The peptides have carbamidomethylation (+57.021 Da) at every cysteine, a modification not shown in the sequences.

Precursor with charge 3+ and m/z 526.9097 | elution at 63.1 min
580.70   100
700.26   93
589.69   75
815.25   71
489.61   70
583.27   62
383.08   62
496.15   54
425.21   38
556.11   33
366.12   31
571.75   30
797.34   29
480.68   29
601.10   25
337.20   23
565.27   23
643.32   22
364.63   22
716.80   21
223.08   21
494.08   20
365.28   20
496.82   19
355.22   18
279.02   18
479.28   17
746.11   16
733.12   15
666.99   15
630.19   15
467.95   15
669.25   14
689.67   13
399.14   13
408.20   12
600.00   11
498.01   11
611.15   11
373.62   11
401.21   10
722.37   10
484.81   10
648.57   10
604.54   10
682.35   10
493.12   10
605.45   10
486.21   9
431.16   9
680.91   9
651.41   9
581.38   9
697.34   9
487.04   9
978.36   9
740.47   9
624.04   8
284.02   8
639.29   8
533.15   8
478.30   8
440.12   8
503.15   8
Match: EATVLSYDGSMFMK (firm)
PTMs: none; Elemental formula: C69H107N15O23S2; Error: -2.1 ppm; Explained intensity: 49%; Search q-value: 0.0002; Observed mass: 1577.707 Da
Fragment annotation:
580.70   100 unknown
700.26   93 y6
589.69   75 y10++
815.25   71 y7
489.61   70 y8++
583.27   62 b6-H2O
383.08   62 b7++ or b4-H2O
496.15   54 b5-H2O
425.21   38 y3
556.11   33 y4
366.12   31 unknown
571.75   30 unknown
797.34   29 unknown
480.68   29 unknown
601.10   25 b6
337.20   23 unknown
565.27   23 unknown
643.32   22 y5
364.63   22 unknown
716.80   21 unknown
223.08   21 unknown
494.08   20 unknown
365.28   20 unknown
496.82   19 unknown
355.22   18 unknown
279.02   18 unknown
479.28   17 unknown
746.11   16 unknown
733.12   15 unknown
666.99   15 unknown
630.19   15 unknown
467.95   15 unknown
669.25   14 unknown
689.67   13 y12++
399.14   13 unknown
408.20   12 y7++ or y3-NH3
600.00   11 unknown
498.01   11 unknown
611.15   11 unknown
373.62   11 unknown
401.21   10 b4
722.37   10 unknown
484.81   10 unknown
648.57   10 unknown
604.54   10 unknown
682.35   10 unknown
493.12   10 unknown
605.45   10 unknown
486.21   9 unknown
431.16   9 unknown
680.91   9 unknown
651.41   9 b12++
581.38   9 unknown
697.34   9 unknown
487.04   9 unknown
978.36   9 y8
740.47   9 unknown
624.04   8 unknown
284.02   8 b3-H2O
639.29   8 y11++
533.15   8 y9++
478.30   8 unknown
440.12   8 b8++
503.15   8 b10-H2O++

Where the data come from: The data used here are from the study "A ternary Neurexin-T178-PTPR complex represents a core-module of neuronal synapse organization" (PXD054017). The study covers Mus musculus and Rattus norvegicus. Sample details: material: brain membrane fraction; treatment: affinity purification with anti-NRX1-3; method: Orbitrap Elite, CID top10. The proteins were cleaved with trypsin. The spectra were recorded with CID fragmentation. The fragment scans are low resolution (about ±0.5 m/z).